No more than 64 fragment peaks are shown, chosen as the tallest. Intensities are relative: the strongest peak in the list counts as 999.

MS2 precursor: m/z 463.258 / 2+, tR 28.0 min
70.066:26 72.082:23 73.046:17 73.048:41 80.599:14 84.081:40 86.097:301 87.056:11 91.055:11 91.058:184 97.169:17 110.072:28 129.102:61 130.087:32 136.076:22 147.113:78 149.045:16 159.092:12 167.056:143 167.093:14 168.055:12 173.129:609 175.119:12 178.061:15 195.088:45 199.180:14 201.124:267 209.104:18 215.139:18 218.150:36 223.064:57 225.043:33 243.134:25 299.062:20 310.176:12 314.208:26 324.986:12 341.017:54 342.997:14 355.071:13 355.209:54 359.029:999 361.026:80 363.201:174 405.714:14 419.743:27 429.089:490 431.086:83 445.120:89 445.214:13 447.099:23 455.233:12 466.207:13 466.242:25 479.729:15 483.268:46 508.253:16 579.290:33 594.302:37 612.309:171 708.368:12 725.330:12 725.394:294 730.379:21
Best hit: SLIEQHAK
Conf.: 99%
PTMs: none
Formula: C40H68N12O13
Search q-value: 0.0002
Order taken from the database: none
Peak annotations: 173.13 a2 | 86.10 imm. L/I | 725.39 y6 | 201.12 b2 | 363.20 y6++ | 612.31 y5 | 147.11 y1 | 129.10 y1-H2O | 355.21 y3 | 483.27 y4 | 84.08 imm. K-NH3 | 594.30 y5-H2O | 218.15 y2 | 130.09 y1-NH3 | 110.07 imm. H | 419.74 y7++ | 314.21 b3 | 243.13 internal IE | 466.24 y4-NH3 | 209.10 internal HA | 215.14 internal IE-CO | 508.25 internal IEQH | 466.21 internal EQHA | 708.37 b6

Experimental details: The sample material stems from Drosophila melanogaster. The sample: strain: S2R+; material: cells; genotype: control knockdown (lacZ dsRNA). The enzyme used for digestion was trypsin. Spectra were acquired by HCD fragmentation; the instrument was Q Exactive Plus.